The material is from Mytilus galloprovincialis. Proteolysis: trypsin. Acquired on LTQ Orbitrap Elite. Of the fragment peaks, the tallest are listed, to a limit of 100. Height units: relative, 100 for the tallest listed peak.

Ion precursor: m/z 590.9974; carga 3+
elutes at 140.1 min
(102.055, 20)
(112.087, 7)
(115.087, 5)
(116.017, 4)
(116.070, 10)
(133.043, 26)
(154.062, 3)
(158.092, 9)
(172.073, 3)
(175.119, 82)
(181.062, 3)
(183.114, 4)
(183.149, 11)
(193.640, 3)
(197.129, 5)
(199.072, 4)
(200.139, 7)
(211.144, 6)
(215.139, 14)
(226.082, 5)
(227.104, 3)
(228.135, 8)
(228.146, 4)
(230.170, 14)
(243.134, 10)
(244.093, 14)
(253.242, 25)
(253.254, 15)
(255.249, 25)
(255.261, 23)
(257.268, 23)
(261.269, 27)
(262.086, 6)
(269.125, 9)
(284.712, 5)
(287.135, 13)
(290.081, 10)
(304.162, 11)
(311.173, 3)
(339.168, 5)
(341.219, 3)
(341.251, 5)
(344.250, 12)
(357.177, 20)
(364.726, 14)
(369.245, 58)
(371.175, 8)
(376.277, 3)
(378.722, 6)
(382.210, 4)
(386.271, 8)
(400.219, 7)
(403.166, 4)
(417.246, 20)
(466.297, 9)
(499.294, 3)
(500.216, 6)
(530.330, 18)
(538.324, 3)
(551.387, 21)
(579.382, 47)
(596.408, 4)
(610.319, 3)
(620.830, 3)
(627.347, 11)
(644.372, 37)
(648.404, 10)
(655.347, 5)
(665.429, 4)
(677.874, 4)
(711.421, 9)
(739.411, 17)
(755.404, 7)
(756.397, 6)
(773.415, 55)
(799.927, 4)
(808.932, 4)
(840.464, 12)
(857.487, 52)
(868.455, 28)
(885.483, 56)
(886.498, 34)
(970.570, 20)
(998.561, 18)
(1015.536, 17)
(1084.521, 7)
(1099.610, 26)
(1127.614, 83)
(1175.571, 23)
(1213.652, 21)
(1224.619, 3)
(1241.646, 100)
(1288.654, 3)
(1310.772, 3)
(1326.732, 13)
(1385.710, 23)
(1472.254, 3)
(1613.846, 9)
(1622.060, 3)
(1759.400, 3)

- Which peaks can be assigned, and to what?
  y1 175.12 | y2 304.16 | y3 417.25 | y4 530.33 | y5 644.37 | y6 773.42 | y7 886.50 | y8 1015.54 | y9 1175.57 | y10 1288.65 | y11 1385.71 | b1 386.27 | b1²⁺ 193.64 | b3 596.41 | b4²⁺ 378.72 | b5 885.48 | b6 998.56 | b7 1127.61 | b8 1241.65 | b9²⁺ 677.87 | y1-NH3 158.09 | y2-NH3 287.14 | y3-NH3 400.22 | y5-NH3 627.35 | y6-H2O 755.40 | b2-NH3 466.30 | b3-NH3 579.38 | b4-NH3 739.41 | b5-NH3 868.46 | b8-NH3 1224.62 | a5 857.49 | a6 970.57 | a7 1099.61 | a8 1213.65 | int PL-CO 183.15 | int NL-CO 200.14 | int PL 211.14 | int EI-CO 215.14 | int EN-H2O 226.08 | int NL 228.14 | int EI 243.13 | int EN 244.09 | int C[Carbamidomethyl]E-CO 262.09 | int C[Carbamidomethyl]E 290.08 | int IEN-H2O 339.17 | int NLL 341.22 | int IEN 357.18 | int PLC[Carbamidomethyl] 371.18 | int LC[Carbamidomethyl]E 403.17 | int PLC[Carbamidomethyl]E 500.22 | immonium E 102.06 | immonium R-NH3 112.09 | immonium C(cam) 133.04 | whole tag 230.17

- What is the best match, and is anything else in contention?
  [TMT6plex]-RPLC[Carbamidomethyl]EIENLLER
Reliability: firm

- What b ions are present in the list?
  b1, b3, b4, b5, b6, b7, b8 and b9.

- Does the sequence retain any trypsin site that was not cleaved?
  Missed cleavages: none.

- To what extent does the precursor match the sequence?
  Calculation gives m/z 590.9960, hence an error of +2.4 ppm.

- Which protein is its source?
  ATP-dependent Clp protease proteolytic subunit (MGAL_10B021357, A0A8B6D587), residues 190 to 201.